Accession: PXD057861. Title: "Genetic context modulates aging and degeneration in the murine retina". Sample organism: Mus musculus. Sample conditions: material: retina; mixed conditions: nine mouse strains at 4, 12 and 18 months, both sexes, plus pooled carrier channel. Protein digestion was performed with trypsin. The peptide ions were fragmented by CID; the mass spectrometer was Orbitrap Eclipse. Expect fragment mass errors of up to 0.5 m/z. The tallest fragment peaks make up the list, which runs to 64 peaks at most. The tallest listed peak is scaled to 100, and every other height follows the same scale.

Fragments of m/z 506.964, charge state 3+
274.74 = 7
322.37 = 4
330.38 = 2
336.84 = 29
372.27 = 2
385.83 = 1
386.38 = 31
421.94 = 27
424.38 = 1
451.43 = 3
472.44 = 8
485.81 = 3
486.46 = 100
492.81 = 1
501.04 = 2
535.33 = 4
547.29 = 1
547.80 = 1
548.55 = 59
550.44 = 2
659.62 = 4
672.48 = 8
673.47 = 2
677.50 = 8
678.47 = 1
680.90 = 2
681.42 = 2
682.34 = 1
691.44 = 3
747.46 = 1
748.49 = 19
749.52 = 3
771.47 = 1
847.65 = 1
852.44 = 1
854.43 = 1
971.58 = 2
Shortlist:
1. [TMTpro]-TEHVAEPK[TMTpro] | confident, 99%
Formula: C55[13C]14H113N13[15N]4O20
Theoretical neutral mass: 1517.8699 Da
Explained intensity: 88%
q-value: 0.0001
Source protein: Protein MGARP (Mgarp, Q8VI64)
Organism: Mus musculus
Residues whose order the peaks leave open: E2-H3
Matched peaks: y2(2+) at 274.74 | b3(2+) at 336.84 | y7(3+) at 372.27 | b4(2+) at 386.38 | b5(2+) at 421.94 | y1 at 451.43 | b6(2+) at 486.46 | y2 at 548.55 | y3-18 at 659.62 | b3 at 672.48 | b3 M+1 at 673.47 | y3 at 677.50 | y3 M+1 at 678.47 | y4 at 748.49 | y4 M+1 at 749.52 | b4 at 771.47 | b6 at 971.58